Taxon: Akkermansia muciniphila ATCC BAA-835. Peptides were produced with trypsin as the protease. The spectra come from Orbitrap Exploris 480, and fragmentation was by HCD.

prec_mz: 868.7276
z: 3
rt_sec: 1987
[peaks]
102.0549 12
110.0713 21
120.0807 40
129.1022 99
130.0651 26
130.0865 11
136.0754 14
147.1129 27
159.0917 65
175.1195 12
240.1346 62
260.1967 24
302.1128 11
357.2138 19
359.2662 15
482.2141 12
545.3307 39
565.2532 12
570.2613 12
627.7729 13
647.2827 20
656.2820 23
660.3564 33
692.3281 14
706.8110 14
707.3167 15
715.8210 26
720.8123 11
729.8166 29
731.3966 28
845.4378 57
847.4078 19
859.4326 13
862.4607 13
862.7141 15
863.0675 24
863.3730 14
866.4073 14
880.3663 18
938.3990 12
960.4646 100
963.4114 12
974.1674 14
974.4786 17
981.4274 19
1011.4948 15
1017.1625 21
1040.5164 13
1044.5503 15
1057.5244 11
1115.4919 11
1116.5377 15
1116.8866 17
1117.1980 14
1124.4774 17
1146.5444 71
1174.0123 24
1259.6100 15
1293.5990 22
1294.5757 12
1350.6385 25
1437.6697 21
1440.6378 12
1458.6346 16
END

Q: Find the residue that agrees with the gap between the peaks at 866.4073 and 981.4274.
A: The two peaks differ by 115.0201; this matches aspartate (D), residue mass 115.0269.

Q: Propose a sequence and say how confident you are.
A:
1) EKVENEHDWSGFWDNADGEVLK	0.99

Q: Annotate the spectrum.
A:
102.0549 → a1
110.0713 → imm(H)
120.0807 → imm(F)
129.1022 → y1-H2O
130.0865 → y1-NH3
147.1129 → y1
159.0917 → imm(W)
240.1346 → b2-H2O
260.1967 → y2
302.1128 → int. DW
357.2138 → b3
359.2662 → y3
482.2141 → b8-H2O++
545.3307 → y5
627.7729 → b10++
647.2827 → b11-H2O++
656.2820 → b11++
660.3564 → y6
720.8123 → b12-H2O++
729.8166 → b12++
731.3966 → y7
845.4378 → y8
862.7141 → prec-H2O+++
866.4073 → b7
880.3663 → b14++
960.4646 → y9
963.4114 → b8-H2O
981.4274 → b8
1115.4919 → y19-H2O++
1124.4774 → y19++
1146.5444 → y10
1174.0123 → y20++
1293.5990 → y11
1350.6385 → y12
1437.6697 → y13
1440.6378 → b12-H2O
1458.6346 → b12

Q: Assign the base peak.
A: The peak at m/z 960.4646 comes from y9, that is, the last 9 residues (DNADGEVLK), charge 1+.

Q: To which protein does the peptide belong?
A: Peptidase C39-like domain-containing protein (Amuc_0690, B2UPZ2), residues 308 to 329.

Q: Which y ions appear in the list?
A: y1, y2, y3, y5, y6, y7, y8, y9, y10, y11, y12, y13, y19 and y20.

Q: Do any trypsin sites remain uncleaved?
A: Yes: after K2 (1 in all).